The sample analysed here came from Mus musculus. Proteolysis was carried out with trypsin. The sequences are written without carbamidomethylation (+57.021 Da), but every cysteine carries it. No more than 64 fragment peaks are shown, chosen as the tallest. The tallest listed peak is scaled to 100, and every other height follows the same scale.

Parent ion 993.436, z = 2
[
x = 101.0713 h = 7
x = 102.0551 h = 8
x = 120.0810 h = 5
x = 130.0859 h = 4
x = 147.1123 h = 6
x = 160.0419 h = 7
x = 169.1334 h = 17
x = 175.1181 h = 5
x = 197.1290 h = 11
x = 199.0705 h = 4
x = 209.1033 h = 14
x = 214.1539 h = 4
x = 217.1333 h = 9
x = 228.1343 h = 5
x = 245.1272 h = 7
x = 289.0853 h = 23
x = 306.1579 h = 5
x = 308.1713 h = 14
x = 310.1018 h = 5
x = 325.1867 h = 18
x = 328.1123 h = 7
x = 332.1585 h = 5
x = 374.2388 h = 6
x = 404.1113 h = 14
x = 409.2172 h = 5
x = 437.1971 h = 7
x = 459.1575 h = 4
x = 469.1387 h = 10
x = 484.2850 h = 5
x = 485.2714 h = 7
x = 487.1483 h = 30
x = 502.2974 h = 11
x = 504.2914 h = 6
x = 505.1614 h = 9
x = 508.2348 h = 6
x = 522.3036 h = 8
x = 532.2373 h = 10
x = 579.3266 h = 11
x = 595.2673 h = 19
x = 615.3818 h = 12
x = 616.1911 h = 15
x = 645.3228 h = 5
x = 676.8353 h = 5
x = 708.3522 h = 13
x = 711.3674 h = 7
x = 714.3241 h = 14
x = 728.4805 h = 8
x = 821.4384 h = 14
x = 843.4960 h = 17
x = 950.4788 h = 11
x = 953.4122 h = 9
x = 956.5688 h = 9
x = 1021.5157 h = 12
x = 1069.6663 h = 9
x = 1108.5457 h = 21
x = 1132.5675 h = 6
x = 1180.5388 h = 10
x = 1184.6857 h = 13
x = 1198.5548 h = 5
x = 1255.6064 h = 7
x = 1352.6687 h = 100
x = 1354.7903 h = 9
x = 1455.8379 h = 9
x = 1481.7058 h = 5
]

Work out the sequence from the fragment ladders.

Taking the precursor at m/z 993.436 with its charge of 2+, we get a neutral mass of 1984.857 Da.

y series read C-terminus first; origin at water plus a proton (19.018):
y1 175.1181: +156.1003 = R
y2 306.1579: +131.0398 = M
y3 437.1971: +131.0392 = M
y4 508.2348: +71.0377 = A
y5 595.2673: +87.0325 = S
y6 708.3522: +113.0849 = L/I
y7 821.4384: +113.0862 = L/I
y8 950.4788: +129.0404 = E
y9 1021.5157: +71.0369 = A
y10 1108.5457: +87.0300 = S
y11 1255.6064: +147.0607 = F
y12 1352.6687: +97.0623 = P
y13 1481.7058: +129.0371 = E
What is left from the last y ion to MH+: 504.16 = an open gap

Here is the b series, read from the N-terminus and starting from a proton (1.007):
b1 160.0419: +159.0346 = M with the terminal +27.99
b2 289.0853: +129.0434 = E
b3 404.1113: +115.0260 = D
b4 505.1614: +101.0501 = T

The matching peptide is [Formyl]-MEDTEPFSAELLSAMMR; 1984.858 Da is its calculated mass. The mass differences alone cannot distinguish L from I.

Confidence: highly likely, 85%
Fragment assignments: 175.1181 y1 | 306.1579 y2 | 437.1971 y3 | 508.2348 y4 | 595.2673 y5 | 708.3522 y6 | 821.4384 y7 | 950.4788 y8 | 1021.5157 y9 | 1108.5457 y10 | 1255.6064 y11 | 1352.6687 y12 | 676.8353 y12(2+) | 1481.7058 y13 | 160.0419 b1 | 289.0853 b2 | 404.1113 b3 | 505.1614 b4 | 487.1483 b4-H2O | 616.1911 b5-H2O | 217.1333 int. PF-CO | 245.1272 int. PF | 332.1585 int. PFS | 532.2373 int. PFSAE | 645.3228 int. PFSAEL | 102.0551 Imm-E | 120.0810 Imm-F